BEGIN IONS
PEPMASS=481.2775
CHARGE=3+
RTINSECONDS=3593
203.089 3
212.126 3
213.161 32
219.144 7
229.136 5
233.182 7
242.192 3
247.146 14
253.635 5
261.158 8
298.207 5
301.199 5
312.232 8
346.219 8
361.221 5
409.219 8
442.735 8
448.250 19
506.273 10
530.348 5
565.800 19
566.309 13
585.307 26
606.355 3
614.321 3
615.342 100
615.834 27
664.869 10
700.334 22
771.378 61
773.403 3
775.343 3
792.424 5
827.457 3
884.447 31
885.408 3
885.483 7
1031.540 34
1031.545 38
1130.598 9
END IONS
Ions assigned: b2+ = 213.161; int VF = 247.146; b3+ = 312.232; y3+ = 361.221; y8++ = 442.735; y4+ = 448.250; y10++ = 565.800; y5+ = 585.307; y11++ = 615.342; y12++ = 664.869; y6+ = 700.334; y7+ = 771.378; y8+ = 884.447; y9+ = 1031.540; y10+ = 1130.598
Sequence: LVVVFLADHSVSR
Chance of being right: 99%
Explained intensity: 67%; Cleavages seen: 10 of 12; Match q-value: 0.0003; Observed mass: 1440.811 Da; Residues whose order the peaks leave open: V11-R13

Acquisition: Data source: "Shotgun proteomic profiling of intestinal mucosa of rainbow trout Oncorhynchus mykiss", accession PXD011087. Source species: Oncorhynchus mykiss. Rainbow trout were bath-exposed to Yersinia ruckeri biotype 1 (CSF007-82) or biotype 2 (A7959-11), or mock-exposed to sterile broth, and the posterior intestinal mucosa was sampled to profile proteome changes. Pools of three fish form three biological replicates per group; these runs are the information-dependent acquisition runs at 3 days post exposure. Experimental condition: material: posterior intestinal mucosa; treatment: Yersinia ruckeri biotype 2 (A7959-11) bath exposure; time: 3 days post exposure; extract: FASP tryptic digest. Proteins were digested with trypsin. The instrument in this experiment was TripleTOF 5600.